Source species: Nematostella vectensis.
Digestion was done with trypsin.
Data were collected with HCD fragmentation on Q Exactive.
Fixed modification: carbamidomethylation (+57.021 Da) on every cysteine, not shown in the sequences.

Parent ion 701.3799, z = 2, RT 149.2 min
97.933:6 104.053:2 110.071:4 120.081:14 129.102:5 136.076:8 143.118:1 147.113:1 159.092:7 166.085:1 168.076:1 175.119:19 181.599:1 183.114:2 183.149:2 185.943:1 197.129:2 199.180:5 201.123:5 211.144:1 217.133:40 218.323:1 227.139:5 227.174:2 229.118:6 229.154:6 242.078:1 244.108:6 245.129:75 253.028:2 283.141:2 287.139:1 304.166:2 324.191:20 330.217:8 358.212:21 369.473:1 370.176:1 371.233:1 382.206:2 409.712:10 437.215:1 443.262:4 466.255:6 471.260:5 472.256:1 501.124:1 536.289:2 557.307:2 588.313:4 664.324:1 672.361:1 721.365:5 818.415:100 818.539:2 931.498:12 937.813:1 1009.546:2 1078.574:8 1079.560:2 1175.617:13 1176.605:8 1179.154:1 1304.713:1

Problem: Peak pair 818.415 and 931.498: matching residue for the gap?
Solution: For a gap of 113.083, the match is leucine or isoleucine (L/I), with residue mass 113.084.

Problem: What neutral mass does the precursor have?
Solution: 1400.745 Da; that is (m/z − 1.00728) times 2.

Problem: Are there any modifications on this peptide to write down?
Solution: Yes, the peptide is modified: acetylation on the N-terminus.

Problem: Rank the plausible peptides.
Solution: [Acetyl]-ALPFLPGQVFDR (high, 99%)

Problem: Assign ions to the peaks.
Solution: 818.415 = y7; 245.129 = int PF; 217.133 = int PF-CO; 358.212 = int LPF; 324.191 = b3; 175.119 = y1; 120.081 = Imm-F; 1175.617 = y10; 931.498 = y8; 409.712 = y7²⁺; 1078.574 = y9; 466.255 = y8²⁺; 471.260 = b4; 721.365 = y6; 227.139 = b2; 588.313 = y10²⁺; 443.262 = a4; 283.141 = int PGQ; 536.289 = y4; 183.149 = int LP-CO; 382.206 = int PGQV; 211.144 = int LP; 437.215 = y3

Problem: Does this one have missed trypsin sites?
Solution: No, none.

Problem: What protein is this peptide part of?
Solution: EF-hand domain-containing family member C2 (NEMVEDRAFT_v1g193638, A7SUE4), residues 2 to 13.

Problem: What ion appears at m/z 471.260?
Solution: The ion b4 gives the peak at m/z 471.260; it corresponds to the first 4 residues (ALPF), charge 1+.